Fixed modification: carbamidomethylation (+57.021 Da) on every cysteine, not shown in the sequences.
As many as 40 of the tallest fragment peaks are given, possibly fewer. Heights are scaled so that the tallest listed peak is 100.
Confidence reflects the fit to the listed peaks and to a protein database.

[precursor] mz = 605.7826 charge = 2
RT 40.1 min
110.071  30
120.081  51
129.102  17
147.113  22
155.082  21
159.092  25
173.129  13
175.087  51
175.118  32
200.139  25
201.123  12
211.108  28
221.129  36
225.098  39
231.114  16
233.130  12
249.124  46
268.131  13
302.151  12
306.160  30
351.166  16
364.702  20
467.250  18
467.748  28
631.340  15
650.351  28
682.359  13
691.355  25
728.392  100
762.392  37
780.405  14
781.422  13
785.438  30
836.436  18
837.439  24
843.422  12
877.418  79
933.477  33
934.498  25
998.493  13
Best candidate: FWDASGVCLR (0.90)
Modified residues: only the fixed ones | Elemental formula: C54H79N15O15S | Theoretical neutral mass: 1209.5601 Da | Precursor mass error: -7.8 ppm | Matched intensity: 26% | Bonds covered: 4 of 9 | Organism: Bos taurus | Neutral mass: 1209.551 Da
Labelled peaks:
- immonium F, 120.08
- immonium W, 159.09
- y1, 175.12
- a2, 306.16
- y6, 691.36
- y7, 762.39
- y8, 877.42

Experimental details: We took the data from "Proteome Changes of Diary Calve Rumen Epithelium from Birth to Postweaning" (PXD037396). Biological source: Bos taurus. Sample conditions: strain: Holstein; material: rumen epithelium. Digestion: trypsin. Acquisition details: instrument Q Exactive HF, fragmentation HCD.